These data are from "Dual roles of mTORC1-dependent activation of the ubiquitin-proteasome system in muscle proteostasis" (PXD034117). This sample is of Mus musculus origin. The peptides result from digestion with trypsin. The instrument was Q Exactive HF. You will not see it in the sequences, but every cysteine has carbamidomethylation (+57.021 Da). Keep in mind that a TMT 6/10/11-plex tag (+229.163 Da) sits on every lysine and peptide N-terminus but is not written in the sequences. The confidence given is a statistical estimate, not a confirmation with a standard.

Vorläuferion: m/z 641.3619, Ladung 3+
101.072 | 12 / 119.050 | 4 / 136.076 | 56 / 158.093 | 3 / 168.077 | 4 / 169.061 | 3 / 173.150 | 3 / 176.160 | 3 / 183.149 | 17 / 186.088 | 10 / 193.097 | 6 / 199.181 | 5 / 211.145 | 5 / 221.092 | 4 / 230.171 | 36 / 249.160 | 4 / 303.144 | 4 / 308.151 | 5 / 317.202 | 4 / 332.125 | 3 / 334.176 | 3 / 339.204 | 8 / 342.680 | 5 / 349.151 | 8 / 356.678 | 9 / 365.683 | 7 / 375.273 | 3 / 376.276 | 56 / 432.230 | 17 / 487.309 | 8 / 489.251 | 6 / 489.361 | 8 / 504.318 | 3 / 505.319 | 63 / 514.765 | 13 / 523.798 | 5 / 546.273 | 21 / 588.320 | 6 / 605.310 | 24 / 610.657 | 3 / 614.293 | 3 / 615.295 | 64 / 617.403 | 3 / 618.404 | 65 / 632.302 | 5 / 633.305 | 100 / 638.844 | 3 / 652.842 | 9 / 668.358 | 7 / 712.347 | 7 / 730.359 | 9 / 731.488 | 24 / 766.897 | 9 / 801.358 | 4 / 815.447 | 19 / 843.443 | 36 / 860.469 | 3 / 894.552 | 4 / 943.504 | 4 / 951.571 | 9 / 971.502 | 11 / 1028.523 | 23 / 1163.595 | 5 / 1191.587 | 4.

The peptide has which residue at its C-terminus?
Lysine (K)

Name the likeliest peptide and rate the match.
SDGGSPIQGYIIEK (secure, 99%)

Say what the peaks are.
| m/z | ion |
|---|---|
| 101.072 | imm(Q) |
| 136.076 | imm(Y) |
| 158.093 | QG-28 internal |
| 183.149 | PI-28 internal |
| 186.088 | QG internal |
| 193.097 | GY-28 internal |
| 211.145 | PI internal |
| 221.092 | GY internal |
| 230.171 | tag ion |
| 317.202 | b1 |
| 334.176 | GYI internal |
| 339.204 | PIQ internal |
| 349.151 | QGY internal |
| 376.276 | y1 |
| 432.230 | b2 |
| 487.309 | y2-18 |
| 489.251 | b3 |
| 505.319 | y2 |
| 546.273 | b4 |
| 605.310 | a5 |
| 615.295 | b5-18 |
| 618.404 | y3 |
| 633.305 | b5 |
| 712.347 | b6-18 |
| 730.359 | b6 |
| 731.488 | y4 |
| 815.447 | a7 |
| 843.443 | b7 |
| 894.552 | y5 |
| 943.504 | a8 |
| 951.571 | y6 |
| 971.502 | b8 |
| 1028.523 | b9 |
| 1163.595 | a10 |
| 1191.587 | b10 |

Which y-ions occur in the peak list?
y1, y2, y3, y4, y5 and y6.

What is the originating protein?
Titin (Ttn, A2ASS6), residues 17109 to 17122.

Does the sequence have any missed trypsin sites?
No site was missed.

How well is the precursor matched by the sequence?
Calc. m/z 641.3594, error +4.0 ppm.